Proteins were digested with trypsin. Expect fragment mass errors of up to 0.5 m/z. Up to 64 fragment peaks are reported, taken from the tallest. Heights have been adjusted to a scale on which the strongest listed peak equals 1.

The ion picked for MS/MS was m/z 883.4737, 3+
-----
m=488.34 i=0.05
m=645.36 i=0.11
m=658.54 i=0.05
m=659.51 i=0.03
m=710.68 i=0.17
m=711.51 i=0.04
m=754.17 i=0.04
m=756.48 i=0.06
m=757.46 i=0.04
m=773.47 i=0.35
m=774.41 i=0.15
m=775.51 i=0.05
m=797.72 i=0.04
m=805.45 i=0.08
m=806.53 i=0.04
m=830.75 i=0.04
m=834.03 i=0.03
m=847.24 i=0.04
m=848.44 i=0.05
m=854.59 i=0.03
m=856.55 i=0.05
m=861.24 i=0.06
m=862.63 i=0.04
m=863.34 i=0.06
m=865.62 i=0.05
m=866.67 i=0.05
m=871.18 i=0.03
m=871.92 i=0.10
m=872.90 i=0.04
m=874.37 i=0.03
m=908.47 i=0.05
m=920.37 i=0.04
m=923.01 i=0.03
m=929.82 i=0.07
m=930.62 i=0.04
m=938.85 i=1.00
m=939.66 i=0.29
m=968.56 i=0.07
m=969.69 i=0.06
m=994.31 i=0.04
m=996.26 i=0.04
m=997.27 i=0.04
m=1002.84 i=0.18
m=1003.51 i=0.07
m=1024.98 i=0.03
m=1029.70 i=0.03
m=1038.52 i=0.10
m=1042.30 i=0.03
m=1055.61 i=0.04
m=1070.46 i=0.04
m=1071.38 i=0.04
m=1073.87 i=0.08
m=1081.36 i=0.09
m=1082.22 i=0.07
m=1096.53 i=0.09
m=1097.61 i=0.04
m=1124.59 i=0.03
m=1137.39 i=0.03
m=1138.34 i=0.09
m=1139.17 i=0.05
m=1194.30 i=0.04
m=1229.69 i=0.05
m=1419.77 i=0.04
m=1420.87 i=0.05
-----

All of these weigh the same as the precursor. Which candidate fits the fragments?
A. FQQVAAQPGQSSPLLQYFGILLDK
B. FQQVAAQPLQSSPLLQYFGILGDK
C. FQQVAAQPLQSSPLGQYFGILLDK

Candidate A, FQQVAAQPGQSSPLLQYFGILLDK.

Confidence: high, 99%
Fragment matches: 938.85 = y17++ | 773.47 = b7 | 1002.84 = y18++ | 710.68 = y12++ | 774.41 = b7 isotope | 645.36 = b6 | 1038.52 = b10-NH3 or y19++ | 1081.36 = b20++ | 1096.53 = y9 | 805.45 = y7 | 1073.87 = y20++ | 968.56 = y8 | 488.34 = y4 | 658.54 = y6 | 1229.69 = b12 | 806.53 = y7 isotope | 1097.61 = y9 isotope | 1055.61 = b10 | 1419.77 = y12 | 1194.30 = b22++ | 1124.59 = b11-H2O